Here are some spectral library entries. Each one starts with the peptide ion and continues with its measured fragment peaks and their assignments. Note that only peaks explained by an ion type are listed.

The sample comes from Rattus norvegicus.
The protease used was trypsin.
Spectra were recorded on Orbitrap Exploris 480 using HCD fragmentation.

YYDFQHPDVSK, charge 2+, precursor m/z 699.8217
136.076 : 100.00 [imm Y];
299.139 : 69.78 [a2];
545.293 : 57.57 [y5];
1072.507 : 56.01 [y9];
682.351 : 30.88 [y6];
442.160 : 25.71 [b3];
234.145 : 21.67 [y2];
957.479 : 20.87 [y8];
618.289 : 19.09 [y10++];
147.113 : 16.93 [y1];
129.102 : 14.23 [y1-H2O];
327.134 : 13.34 [b2];
854.341 : 13.22 [b6];
536.756 : 13.02 [y9++];
1235.564 : 13.02 [y10];
333.212 : 11.61 [y3];
110.071 : 11.22 [imm H];
664.340 : 11.00 [y6-H2O];
810.410 : 10.39 [y7];
1066.426 : 10.23 [b8];
793.387 : 9.46 [y7-NH3];
130.086 : 9.38 [y1-NH3];
826.351 : 7.84 [a6];
528.216 : 7.70 [internal-DFQH];
1055.480 : 5.93 [y9-NH3];
216.135 : 5.21 [y2-H2O];
120.081 : 4.97 [imm F];
448.242 : 4.95 [y4];
1165.502 : 4.86 [b9];
1054.502 : 4.64 [y9-H2O];
792.400 : 4.43 [y7-H2O]
Assignment confidence: very high, 99%

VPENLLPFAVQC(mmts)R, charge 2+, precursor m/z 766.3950
866.401 : 100.00 [y7];
979.484 : 26.62 [y8];
454.230 : 16.58 [internal-PENL];
567.313 : 14.94 [internal-PENLL];
553.299 : 10.93 [b5];
341.145 : 10.36 [internal-PEN];
1206.620 : 10.07 [y10];
1335.660 : 9.86 [y11];
525.306 : 8.65 [a5];
197.129 : 8.09 [b2];
120.081 : 8.06 [imm F];
1092.564 : 7.00 [y9];
716.859 : 6.60 [y12++];
169.134 : 5.80 [a2];
666.384 : 5.63 [b6];
227.102 : 5.55 [internal-PE];
638.388 : 5.37 [a6];
326.174 : 5.10 [b3];
440.214 : 4.52 [b4]
Assignment confidence: very high, 99%

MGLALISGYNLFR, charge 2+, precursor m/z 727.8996
856.431 : 100.00 [y7];
969.515 : 77.98 [y8];
1082.600 : 45.95 [y9];
302.153 : 34.08 [b3];
769.399 : 32.25 [y6];
373.190 : 27.05 [b4];
1153.637 : 25.83 [y10];
189.069 : 19.38 [b2];
486.275 : 18.12 [b5];
458.280 : 17.16 [a5];
242.150 : 14.20 [internal-GLA];
355.234 : 13.33 [internal-GLAL];
345.195 : 8.23 [a4];
185.129 : 6.64 [internal-LA];
712.379 : 5.39 [y5];
175.119 : 4.98 [y1];
298.212 : 4.54 [internal-LAL];
549.314 : 3.89 [y4];
599.357 : 3.75 [b6];
1323.736 : 3.62 [y12];
322.185 : 3.11 [y2];
274.157 : 2.87 [a3];
136.075 : 2.67 [imm Y];
571.364 : 2.66 [a6];
120.081 : 2.62 [imm F];
951.500 : 2.06 [y8-H2O]
Assignment confidence: very high, 99%

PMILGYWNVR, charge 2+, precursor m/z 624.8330
229.100 : 100.00 [b2];
794.395 : 79.49 [y6];
907.478 : 78.81 [y7];
1020.563 : 67.87 [y8];
201.105 : 58.84 [a2];
342.184 : 40.87 [b3];
1151.606 : 26.44 [y9];
136.076 : 18.82 [imm Y];
175.119 : 18.03 [y1];
159.092 : 15.59 [imm W];
574.305 : 12.15 [y4];
171.113 : 10.99 [internal-LG];
737.373 : 10.37 [y5]
Assignment confidence: very high, 99%